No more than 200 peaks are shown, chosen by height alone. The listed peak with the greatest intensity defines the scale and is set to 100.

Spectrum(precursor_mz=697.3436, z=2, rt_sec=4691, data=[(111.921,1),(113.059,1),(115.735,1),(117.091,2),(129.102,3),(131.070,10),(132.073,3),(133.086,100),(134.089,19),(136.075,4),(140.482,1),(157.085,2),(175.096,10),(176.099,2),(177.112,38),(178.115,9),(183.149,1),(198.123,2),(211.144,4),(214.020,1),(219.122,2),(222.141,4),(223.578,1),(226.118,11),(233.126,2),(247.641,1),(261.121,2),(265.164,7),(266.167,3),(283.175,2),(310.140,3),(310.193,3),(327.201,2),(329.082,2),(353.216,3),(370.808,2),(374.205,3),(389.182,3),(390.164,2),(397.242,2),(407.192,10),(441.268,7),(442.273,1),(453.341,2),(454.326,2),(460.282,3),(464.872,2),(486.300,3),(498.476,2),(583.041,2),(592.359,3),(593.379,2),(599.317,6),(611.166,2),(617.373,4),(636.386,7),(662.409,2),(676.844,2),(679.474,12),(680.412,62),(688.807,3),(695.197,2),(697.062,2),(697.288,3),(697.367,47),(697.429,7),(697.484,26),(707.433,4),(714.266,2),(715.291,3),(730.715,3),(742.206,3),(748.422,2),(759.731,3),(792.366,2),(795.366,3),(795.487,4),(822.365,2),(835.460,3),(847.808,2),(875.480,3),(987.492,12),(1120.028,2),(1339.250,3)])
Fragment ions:
m/z 310.140: y2 +QY
m/z 407.192: y3 +P
m/z 795.366: y6 +PYQ
m/z 211.144: b2 +PL
m/z 374.205: b3 +Y
m/z 599.317: b5 +PQ
m/z 987.492: b8 +PYQ
m/z 389.182: y3-H2O
m/z 390.164: y3-NH3
m/z 183.149: a2
m/z 136.075: immonium Y
ID: PLYPQPYQPQY (very likely, 90%)
PTMs: none | Formula: C68H92N14O18 | Calculated mass: 1392.6714 Da | Mass error: +0.9 ppm | Intensity explained: 9% | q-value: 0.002 | Taxon: Homo sapiens | Order not fixed by the main ion series: P1-L2, P4-Q5, P6-Q8, Q10-Y11

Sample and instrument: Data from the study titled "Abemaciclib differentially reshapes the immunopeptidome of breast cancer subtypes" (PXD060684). Biological source: Homo sapiens. Conditions of this sample: strain: CAMA-1; material: cell line; health: breast adenocarcinoma (HR+); treatment: abemaciclib. The peptides under study were measured in the absence of a protease digestion step. Measured on LTQ FT.